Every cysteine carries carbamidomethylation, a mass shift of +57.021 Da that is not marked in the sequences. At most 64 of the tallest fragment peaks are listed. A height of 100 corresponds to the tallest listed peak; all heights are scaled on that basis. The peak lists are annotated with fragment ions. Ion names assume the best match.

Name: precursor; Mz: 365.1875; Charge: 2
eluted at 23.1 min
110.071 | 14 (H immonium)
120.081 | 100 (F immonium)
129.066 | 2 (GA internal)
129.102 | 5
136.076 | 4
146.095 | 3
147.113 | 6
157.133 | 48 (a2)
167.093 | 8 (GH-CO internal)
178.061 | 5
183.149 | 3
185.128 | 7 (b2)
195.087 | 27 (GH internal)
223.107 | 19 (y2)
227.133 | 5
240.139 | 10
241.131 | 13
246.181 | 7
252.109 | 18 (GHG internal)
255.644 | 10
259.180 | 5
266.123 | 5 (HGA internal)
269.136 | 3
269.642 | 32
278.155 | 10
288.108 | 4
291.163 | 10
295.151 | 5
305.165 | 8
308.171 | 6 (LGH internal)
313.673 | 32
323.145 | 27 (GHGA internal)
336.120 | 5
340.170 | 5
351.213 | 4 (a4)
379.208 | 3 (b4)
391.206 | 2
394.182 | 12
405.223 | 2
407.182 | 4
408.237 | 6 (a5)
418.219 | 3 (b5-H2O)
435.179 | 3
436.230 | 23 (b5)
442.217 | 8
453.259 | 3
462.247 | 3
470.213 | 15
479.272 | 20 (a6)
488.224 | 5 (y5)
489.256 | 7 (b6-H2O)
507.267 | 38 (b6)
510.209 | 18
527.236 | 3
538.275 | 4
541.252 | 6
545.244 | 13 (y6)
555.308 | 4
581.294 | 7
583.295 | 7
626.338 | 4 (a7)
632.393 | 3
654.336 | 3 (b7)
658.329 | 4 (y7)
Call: ALGHGAFG 99%
Chemical formula: C33H48N10O9 | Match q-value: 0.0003 | Neutral mass: 728.360 Da

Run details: Synthetic tryptic peptides representing human proteins were made in pools of about 1,000 peptides and measured by LC-MS/MS. Runs differ by peptide pool and by fragmentation method (HCD, CID, ETD, EThCD), to build a spectral library for deep-learning spectrum prediction. Conditions of this sample: run type: standard; material: synthetic tryptic peptide pool. MS/MS on Orbitrap Fusion ETD, fragmentation by HCD. No biological sample was used; the peptides were synthesised.